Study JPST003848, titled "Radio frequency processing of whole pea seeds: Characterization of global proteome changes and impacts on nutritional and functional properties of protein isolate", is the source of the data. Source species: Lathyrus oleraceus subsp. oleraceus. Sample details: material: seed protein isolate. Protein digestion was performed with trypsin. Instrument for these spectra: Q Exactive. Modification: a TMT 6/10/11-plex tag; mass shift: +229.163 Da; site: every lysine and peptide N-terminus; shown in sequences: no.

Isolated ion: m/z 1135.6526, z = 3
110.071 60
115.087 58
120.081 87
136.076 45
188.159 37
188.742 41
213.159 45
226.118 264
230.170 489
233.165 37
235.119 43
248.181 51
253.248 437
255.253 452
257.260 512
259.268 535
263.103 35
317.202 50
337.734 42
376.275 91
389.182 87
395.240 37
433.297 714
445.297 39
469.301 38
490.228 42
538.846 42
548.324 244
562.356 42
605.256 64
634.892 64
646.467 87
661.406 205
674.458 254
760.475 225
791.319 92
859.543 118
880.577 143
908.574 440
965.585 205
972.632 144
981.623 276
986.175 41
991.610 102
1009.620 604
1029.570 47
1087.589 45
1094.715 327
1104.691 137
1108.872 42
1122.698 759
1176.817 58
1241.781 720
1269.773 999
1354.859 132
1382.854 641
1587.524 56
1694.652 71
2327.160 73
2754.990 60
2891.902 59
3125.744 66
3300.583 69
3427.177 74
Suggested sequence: SKPHTLFLPQYTDADFILVVLS(+27.99)GK [uncertain] / SKPHTIFLPQYTDADFILVVLS(+27.99)GK [uncertain]
Interpreted peaks (top candidate):
  110.071 immonium H
  120.081 immonium F
  136.076 immonium Y
  213.159 int(LV)
  226.118 int(PQ)
  230.170 cleaved tag
  235.119 int(PH)
  263.103 int(DF)
  317.202 b1
  337.734 b2^2
  376.275 y1
  389.182 int(PQY)
  433.297 y2
  490.228 int(PQYT)
  548.324 y3
  605.256 int(PQYTD)
  646.467 a2
  661.406 y4
  674.458 b2
  760.475 y5
  859.543 y6
  880.577 a4
  908.574 b4
  972.632 y7
  981.623 a5
  991.610 b5-H2O
  1009.620 b5
  1029.570 b14^2
  1094.715 a6
  1104.691 b6-H2O
  1122.698 b6
  1241.781 a7
  1269.773 b7
  1354.859 a8
  1382.854 b8